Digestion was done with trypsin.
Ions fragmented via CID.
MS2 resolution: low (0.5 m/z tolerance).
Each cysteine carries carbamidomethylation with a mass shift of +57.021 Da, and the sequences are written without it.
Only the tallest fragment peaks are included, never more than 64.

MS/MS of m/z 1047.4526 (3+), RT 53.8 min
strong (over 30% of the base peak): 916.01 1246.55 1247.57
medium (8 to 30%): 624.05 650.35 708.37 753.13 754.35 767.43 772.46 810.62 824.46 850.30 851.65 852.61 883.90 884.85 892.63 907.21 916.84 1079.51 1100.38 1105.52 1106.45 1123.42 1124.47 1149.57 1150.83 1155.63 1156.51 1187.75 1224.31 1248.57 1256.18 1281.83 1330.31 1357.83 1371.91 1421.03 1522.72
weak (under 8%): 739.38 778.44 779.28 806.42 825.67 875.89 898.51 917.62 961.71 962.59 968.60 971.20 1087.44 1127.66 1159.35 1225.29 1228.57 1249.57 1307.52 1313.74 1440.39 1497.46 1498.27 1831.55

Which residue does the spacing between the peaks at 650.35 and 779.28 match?
The gap equals 128.93 and corresponds to glutamate (E), which has a residue mass of 129.04.

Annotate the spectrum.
{"y6": 650.35, "y7 +E": 779.28, "y8 +A": 850.30, "y11 +PTT": 1149.57, "y12 +P": 1246.55, "y12^2": 624.05, "y16^2": 892.63, "y21^2": 1159.35, "y22^2 +G": 1187.75, "y23^2 +H": 1256.18, "y24^2 +D": 1313.74, "y26^2 +VD": 1421.03, "y27^3 +A": 971.20, "b8": 767.43, "b9 +G": 824.46, "b12 +PTT": 1123.42, "b15^2 +PHM[Oxidation]": 753.13, "b16^2 +D": 810.62, "b25^2": 1281.83, "b28^2 +STE": 1440.39, "y12-18": 1228.57, "b9-18": 806.42, "b12-18": 1105.52, "a8": 739.38, "b12-18 M+1": 1106.45, "b12 M+1": 1124.47, "y12 M+1": 1247.57}

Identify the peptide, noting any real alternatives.
1. SAAAVDDHGPTTPHM[Oxidation]DM[Oxidation]QPPTTAEASTEDK - 99%

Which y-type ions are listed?
y6, y7, y8, y11, y12, y16, y21, y22, y23, y24, y26 and y27.

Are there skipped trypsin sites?
Count: 0.

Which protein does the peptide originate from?
Restriction endonuclease type I HsdR N-terminal domain-containing protein (Bd2673, Q6MJU5, Bdellovibrio bacteriovorus), residues 273 to 302.

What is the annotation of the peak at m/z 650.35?
For m/z 650.35, the assignment is y6: the last 6 residues (ASTEDK), charge 1+.